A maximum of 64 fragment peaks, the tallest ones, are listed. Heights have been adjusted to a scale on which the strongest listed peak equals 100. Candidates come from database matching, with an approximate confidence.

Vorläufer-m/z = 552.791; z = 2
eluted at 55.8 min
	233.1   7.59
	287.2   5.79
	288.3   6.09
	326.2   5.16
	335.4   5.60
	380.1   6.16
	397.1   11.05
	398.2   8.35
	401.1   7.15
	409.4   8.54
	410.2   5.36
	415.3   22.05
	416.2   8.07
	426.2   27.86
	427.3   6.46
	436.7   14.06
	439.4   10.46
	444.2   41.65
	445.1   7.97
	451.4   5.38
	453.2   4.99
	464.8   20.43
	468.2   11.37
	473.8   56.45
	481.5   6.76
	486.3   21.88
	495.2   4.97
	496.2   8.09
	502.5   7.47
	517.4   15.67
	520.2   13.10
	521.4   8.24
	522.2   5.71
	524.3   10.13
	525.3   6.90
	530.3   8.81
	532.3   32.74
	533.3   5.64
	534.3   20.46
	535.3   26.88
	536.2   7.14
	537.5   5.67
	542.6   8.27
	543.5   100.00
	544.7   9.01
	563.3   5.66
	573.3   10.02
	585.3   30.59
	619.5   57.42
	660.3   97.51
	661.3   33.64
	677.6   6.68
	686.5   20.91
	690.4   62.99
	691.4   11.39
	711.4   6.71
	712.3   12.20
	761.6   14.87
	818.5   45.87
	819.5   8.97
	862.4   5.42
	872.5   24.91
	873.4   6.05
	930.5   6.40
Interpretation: SAQGAASPFLR (99%)
PTMs: none
Chemical formula: C48H77N15O15
Share of listed intensity explained: 43%
Cleavages seen: 8 of 10
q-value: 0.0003
Organism: Myxococcus xanthus
Measured neutral mass: 1103.567 Da
Stretches of unproven order: S1-A2, P8-F9
Peaks accounted for:
- 287.2: b3+
- 288.3: y2+
- 326.2: b4-H2O+
- 415.3: b5+
- 416.2: b5+ 13C
- 473.8: y9++
- 486.3: b6+
- 532.3: y4+
- 533.3: y4+ 13C
- 543.5: precursor-H2O++
- 573.3: b7+
- 619.5: y5+
- 690.4: y6+
- 691.4: y6+ 13C
- 761.6: y7+
- 818.5: y8+
- 819.5: y8+ 13C
- 930.5: b10+

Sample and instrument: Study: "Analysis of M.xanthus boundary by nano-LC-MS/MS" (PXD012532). The specimen is from Myxococcus xanthus DK 1622. The sample: strain: DK1622; material: colony cells from interaction zone; medium: CTT agar (1.5%); pairing: wild type with wild type (non-boundary); genotype: wild type. Protease for the digest: trypsin. Recorded with CID fragmentation (instrument: LTQ Orbitrap Velos). Fragment m/z values are accurate only to about 0.5.